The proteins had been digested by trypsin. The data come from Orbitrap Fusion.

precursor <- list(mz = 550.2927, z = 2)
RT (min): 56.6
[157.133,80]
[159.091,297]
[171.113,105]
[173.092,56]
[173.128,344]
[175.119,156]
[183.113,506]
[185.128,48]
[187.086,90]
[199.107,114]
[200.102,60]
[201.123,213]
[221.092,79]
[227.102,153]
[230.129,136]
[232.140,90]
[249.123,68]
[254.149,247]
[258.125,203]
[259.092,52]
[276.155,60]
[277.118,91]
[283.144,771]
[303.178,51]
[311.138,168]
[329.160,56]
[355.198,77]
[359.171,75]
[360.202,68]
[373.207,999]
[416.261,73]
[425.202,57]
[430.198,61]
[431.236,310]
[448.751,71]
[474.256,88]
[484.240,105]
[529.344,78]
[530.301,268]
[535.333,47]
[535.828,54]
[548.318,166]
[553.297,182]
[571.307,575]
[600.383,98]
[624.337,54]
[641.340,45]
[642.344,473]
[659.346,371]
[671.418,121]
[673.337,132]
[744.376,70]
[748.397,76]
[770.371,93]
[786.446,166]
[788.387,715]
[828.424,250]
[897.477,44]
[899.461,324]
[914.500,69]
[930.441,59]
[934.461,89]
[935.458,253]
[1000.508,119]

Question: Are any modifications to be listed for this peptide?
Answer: No, there is none to report.

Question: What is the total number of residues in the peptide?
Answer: Length: 10 residues.

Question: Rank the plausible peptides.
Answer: {"VTAWAPTPEK": "high, 99%"}

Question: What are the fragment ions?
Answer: 159.091: imm. W | 171.113: internal PT-CO | 173.092: internal TA | 173.128: a2+ | 183.113: b2-H2O+ | 199.107: internal PT | 201.123: b2+ | 227.102: internal PE | 230.129: internal AW-CO | 254.149: b3-H2O+ | 258.125: internal AW | 276.155: y2+ | 329.160: internal AWA | 355.198: y3-H2O+ | 359.171: internal TAW | 373.207: y3+ | 425.202: internal PTPE | 474.256: y4+ | 553.297: y5-H2O+ | 571.307: y5+ | 624.337: y6-H2O+ | 642.344: y6+ | 828.424: y7+ | 899.461: y8+ | 935.458: b9-H2O+ | 1000.508: y9+
Likely co-fragmented peptide: YFEEVAQGR (2+, m/z 549.76): 175.119: y1+ | 232.140: y2+ | 311.138: b2+ | 431.236: y4+ | 530.301: y5+ | 659.346: y6+ | 788.387: y7+